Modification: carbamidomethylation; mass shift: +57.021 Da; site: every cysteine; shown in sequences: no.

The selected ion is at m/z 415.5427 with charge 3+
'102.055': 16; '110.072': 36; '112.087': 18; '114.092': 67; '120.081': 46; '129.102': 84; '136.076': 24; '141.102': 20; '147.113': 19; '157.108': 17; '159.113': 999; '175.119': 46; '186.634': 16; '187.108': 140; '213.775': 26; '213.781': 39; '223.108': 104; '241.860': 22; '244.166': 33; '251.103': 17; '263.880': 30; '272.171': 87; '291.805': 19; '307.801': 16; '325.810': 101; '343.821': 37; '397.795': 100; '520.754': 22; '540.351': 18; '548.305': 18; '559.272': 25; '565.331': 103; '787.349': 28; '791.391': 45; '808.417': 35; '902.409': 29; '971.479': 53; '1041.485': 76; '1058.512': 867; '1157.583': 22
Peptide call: SVSYNEHRPR, high, 99%
Mods: none
Monoisotopic mass: 1243.6058 Da
Matched intensity: 78%
Backbone bonds with an ion: 7 of 9
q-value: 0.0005
Measured neutral mass: 1243.606 Da
Fragment annotation: a(2) = 159.113, y(8) = 1058.512, b(2) = 187.108, internal-SY-CO = 223.108, y(4) = 565.331, y(2) = 272.171, y(8)-NH3 = 1041.485, y(7) = 971.479, y(1) = 175.119, y(6)-NH3 = 791.391, imm H = 110.072, y(6) = 808.417, imm Y = 136.076, y(8)-H2O^2 = 520.754, y(9) = 1157.583, y(4)-NH3 = 548.305, imm R-NH3 = 112.087, internal-SY = 251.103, y(1)-H2O = 157.108, imm E = 102.055

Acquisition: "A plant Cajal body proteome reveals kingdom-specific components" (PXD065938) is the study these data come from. The sample was prepared from Nicotiana benthamiana. The sample: material: leaf; extract: streptavidin-enriched biotinylated proteins; treatment: biotin labelling; method: Q Exactive HF, top7; pooled peak list. Digested with trypsin. Where isotope peaks gave a fragment's charge, it was converted to its singly charged m/z.